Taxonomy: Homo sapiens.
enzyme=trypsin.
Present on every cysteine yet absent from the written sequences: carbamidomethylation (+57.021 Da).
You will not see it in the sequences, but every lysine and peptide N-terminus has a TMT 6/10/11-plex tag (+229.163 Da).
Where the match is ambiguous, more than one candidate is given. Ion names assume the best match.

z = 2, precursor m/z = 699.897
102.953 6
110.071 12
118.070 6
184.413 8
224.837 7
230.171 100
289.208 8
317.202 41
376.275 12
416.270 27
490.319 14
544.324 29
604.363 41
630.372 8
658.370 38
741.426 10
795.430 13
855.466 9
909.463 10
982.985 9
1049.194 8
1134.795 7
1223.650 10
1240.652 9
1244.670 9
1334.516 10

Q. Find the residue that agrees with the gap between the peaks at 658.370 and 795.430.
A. The residue mass of histidine (H) is 137.059, which matches the gap of 137.060.

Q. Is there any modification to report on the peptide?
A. No, none.

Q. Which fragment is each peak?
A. 110.071 (H immonium), 230.171 (cleaved tag), 289.208 (a1), 317.202 (b1), 376.275 (y1), 416.270 (b2), 490.319 (y2), 544.324 (b3), 604.363 (y3), 630.372 (a4), 658.370 (b4), 741.426 (y4), 795.430 (b5), 855.466 (y5), 909.463 (b6)

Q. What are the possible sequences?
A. SVQNHNNK
Assignment confidence: 99%